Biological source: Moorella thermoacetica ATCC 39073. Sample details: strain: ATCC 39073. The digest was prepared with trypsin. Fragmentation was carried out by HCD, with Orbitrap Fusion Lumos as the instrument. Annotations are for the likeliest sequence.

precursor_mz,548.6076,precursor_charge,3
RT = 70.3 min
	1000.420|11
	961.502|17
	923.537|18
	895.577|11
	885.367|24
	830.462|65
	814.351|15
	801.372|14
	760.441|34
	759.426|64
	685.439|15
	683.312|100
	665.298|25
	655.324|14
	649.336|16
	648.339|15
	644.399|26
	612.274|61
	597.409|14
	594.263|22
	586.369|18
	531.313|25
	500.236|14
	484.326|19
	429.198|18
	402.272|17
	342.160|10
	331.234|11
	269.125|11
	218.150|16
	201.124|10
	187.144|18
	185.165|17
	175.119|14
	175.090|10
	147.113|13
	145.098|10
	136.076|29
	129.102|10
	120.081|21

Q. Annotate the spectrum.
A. 683.31 [b8]; 830.46 [y8]; 759.43 [y7]; 612.27 [b7]; 644.40 [y6]; 665.30 [b8-H2O]; 531.31 [y5]; 594.26 [b7-H2O]; 429.20 [int(ADIE)]; 402.27 [y4]; 961.50 [y9]; 218.15 [y2]; 814.35 [b9]; 147.11 [y1]; 1000.42 [b11]; 331.23 [y3]; 269.13 [b6-H2O(2+)]; 342.16 [b8(2+)]; 129.10 [y1-H2O]; 201.12 [y2-NH3]

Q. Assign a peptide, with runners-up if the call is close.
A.
  HSATASGAMADIEALAK	secure, 99%

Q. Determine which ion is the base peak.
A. m/z 683.312, ion b8, the first 8 residues (HSATASGA), charge 1+.

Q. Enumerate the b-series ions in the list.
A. b7, b8, b9 and b11.

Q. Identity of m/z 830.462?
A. m/z 830.462 is due to y8, that is, the last 8 residues (ADIEALAK), charge 1+.

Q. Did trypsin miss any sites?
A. No.